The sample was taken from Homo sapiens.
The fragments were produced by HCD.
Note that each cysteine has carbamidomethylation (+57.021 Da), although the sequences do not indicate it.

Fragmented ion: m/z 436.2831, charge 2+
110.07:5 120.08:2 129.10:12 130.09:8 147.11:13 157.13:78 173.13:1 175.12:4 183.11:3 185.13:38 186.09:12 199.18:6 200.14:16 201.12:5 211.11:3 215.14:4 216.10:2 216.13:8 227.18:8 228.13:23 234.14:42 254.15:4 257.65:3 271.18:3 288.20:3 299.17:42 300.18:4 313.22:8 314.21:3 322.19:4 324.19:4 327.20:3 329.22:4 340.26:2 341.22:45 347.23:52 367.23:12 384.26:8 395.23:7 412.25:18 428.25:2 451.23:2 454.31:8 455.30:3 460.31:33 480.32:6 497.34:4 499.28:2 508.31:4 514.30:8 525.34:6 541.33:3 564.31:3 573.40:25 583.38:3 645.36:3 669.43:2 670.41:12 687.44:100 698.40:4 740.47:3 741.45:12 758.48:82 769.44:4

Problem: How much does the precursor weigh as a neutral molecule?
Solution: Using (m/z − 1.00728) × 2, the mass is 870.552 Da.

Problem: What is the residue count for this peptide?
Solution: Length: 8 residues.

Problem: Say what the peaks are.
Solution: 147.11 y1+, 234.14 y2+, 347.23 y3+, 460.31 y4+, 573.40 y5+, 687.44 y6+, 758.48 y7+, 185.13 b2+, 299.17 b3+, 412.25 b4+, 525.34 b5+, 129.10 y1-H2O+, 130.09 y1-NH3+, 216.13 y2-H2O+, 329.22 y3-H2O+, 669.43 y6-H2O+, 670.41 y6-NH3+, 740.47 y7-H2O+, 741.45 y7-NH3+, 395.23 b4-NH3+, 508.31 b5-NH3+, 157.13 a2+, 271.18 a3+, 384.26 a4+, 173.13 int. LS-CO, 183.11 int. LS-H2O, 186.09 int. AN, 199.18 int. LL-CO, 200.14 int. NL-CO, 201.12 int. LS, 227.18 int. LL, 228.13 int. NL, 314.21 int. LLS, 340.26 int. LLL, 341.22 int. NLL, 454.31 int. NLLL

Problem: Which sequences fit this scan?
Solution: LANLLLSK
ID confidence: 0.99